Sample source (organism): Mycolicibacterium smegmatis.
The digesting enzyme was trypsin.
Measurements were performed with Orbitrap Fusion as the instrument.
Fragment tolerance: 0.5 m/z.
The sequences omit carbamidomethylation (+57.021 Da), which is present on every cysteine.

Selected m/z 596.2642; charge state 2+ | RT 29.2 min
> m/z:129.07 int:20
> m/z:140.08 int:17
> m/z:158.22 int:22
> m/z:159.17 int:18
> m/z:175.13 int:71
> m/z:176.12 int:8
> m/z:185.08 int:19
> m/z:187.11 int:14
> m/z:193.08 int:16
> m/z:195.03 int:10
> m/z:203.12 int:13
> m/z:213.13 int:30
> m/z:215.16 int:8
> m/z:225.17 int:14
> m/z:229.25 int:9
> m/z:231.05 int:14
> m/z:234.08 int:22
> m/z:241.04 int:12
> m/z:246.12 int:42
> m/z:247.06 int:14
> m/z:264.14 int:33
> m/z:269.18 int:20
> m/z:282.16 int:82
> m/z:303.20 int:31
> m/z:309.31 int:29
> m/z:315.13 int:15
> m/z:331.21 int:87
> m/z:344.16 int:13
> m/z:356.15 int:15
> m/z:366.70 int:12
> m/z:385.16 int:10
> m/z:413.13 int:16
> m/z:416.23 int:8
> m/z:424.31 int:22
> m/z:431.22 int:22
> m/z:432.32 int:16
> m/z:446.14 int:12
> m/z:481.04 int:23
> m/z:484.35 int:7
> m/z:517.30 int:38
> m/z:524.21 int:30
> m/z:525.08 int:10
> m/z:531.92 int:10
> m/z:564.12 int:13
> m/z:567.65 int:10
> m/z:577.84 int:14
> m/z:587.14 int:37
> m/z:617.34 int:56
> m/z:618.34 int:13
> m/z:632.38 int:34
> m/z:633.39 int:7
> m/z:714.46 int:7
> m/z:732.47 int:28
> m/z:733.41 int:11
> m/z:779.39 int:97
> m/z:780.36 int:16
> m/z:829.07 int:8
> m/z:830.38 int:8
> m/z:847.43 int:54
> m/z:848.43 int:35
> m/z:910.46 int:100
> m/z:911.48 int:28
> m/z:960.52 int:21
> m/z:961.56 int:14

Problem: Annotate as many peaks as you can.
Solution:
175.13 y1
331.21 y3
446.14 y4
517.30 y5
632.38 y6
779.39 y7
910.46 y8
524.21 y9(2+)
282.16 b3
413.13 b4
264.14 b3-H2O
385.16 a4
587.14 precursor-H2O(2+)
633.39 y6 13C
780.36 y7 13C
911.48 y8 13C

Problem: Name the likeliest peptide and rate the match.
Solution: GSHMFDADGVR (confidence 99%)

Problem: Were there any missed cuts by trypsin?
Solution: Missed cleavages: none.